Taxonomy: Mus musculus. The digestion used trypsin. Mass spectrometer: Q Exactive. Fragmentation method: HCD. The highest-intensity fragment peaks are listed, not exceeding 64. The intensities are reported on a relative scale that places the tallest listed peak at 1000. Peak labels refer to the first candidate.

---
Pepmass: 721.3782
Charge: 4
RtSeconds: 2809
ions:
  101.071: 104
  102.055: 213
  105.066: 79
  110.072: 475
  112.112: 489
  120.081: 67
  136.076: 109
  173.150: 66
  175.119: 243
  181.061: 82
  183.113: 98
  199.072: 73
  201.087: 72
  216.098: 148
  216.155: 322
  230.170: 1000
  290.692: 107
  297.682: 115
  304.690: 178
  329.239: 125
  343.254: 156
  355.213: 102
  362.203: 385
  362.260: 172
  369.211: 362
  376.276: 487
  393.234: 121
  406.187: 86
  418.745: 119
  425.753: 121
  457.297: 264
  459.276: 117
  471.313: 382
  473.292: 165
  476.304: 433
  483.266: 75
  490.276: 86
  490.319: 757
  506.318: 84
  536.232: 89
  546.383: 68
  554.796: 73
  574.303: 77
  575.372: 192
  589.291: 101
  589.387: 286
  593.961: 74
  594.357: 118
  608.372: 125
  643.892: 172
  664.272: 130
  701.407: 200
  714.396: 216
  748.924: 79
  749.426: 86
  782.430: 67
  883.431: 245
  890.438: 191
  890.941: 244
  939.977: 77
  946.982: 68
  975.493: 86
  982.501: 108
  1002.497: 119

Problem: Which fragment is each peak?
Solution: 376.276 [y1 +K[TMT6plex]], 490.319 [y2 +N], 589.387 [y3 +V], 329.239 [b1 +[TMT6plex]-V], 457.297 [b2 +Q], 594.357 [b3 +H], 297.682 [b3 2+], 362.203 [b4 2+ +E], 418.745 [b5 2+ +L], 483.266 [b6 2+ +E], 883.431 [b13 2+], 589.291 [b13 3+], 939.977 [b14 2+ +I], 975.493 [b15 2+ +A], 473.292 [y2-NH3], 574.303 [b8-H2O 2+], 101.071 [immonium Q], 102.055 [immonium E], 110.072 [immonium H], 230.170 [whole tag]

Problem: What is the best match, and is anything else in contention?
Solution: [TMT6plex]-VQHELEEAEERADIAESQVNK[TMT6plex]
Probability: 0.99
Other possibilities: n/a